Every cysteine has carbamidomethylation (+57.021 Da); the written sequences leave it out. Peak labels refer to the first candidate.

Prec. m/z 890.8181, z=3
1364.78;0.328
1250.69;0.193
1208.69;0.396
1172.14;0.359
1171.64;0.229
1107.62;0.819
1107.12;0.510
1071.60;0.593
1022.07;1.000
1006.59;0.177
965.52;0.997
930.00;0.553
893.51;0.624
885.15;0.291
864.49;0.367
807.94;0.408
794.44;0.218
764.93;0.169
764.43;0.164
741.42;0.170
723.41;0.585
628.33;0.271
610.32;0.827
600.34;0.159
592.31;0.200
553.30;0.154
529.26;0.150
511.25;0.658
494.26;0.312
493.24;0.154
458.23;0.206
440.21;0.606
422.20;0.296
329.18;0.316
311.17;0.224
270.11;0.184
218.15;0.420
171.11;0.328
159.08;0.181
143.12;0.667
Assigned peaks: 218.15 is y2 +AK | 494.26 is y4 +FE | 723.41 is y6 +TK | 893.51 is y8 +GL | 1006.59 is y9 +L | 1208.69 is y11 +TT | 1364.78 is y13 +GV | 764.43 is y14++ +Y | 807.94 is y15++ +S | 864.49 is y16++ +L | 930.00 is y17++ +M | 965.52 is y18++ +A | 1022.07 is y19++ +L | 1071.60 is y20++ +V | 1107.12 is y21++ +A | 1171.64 is y22++ +E | 171.11 is b2 +GL | 329.18 is b4 +GT | 458.23 is b5 +E | 529.26 is b6 +A | 628.33 is b7 +V | 741.42 is b8 +L | 311.17 is b4-H2O | 440.21 is b5-H2O | 511.25 is b6-H2O | 610.32 is b7-H2O | 794.44 is b9-H2O | 143.12 is a2 | 600.34 is a7 | 885.15 is p-NH3+++ | 159.08 is internal GT | 764.93 is y14++ isotope | 1107.62 is y21++ isotope | 1172.14 is y22++ isotope
Assignment: GLGTEAVLAMLSYGVTTLGLTKFEAK
Match probability: 0.99
PTMs: none
Mass error: -0.9 ppm
Explained intensity: 92%
Backbone bonds with an ion: 17 of 25
Source protein: Alpha/beta-tubulin-N-acetyltransferase 9 (NAT9, Q9BTE0)
Organism: Homo sapiens
Neutral mass: 2669.432 Da
Order taken from the database: G1-L2, G3-T4, G14-V15, G19-L20, T21-K22, F23-E24, A25-K26

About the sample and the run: The sample comes from Homo sapiens. Cleaved with trypsin. The fragments were produced by HCD.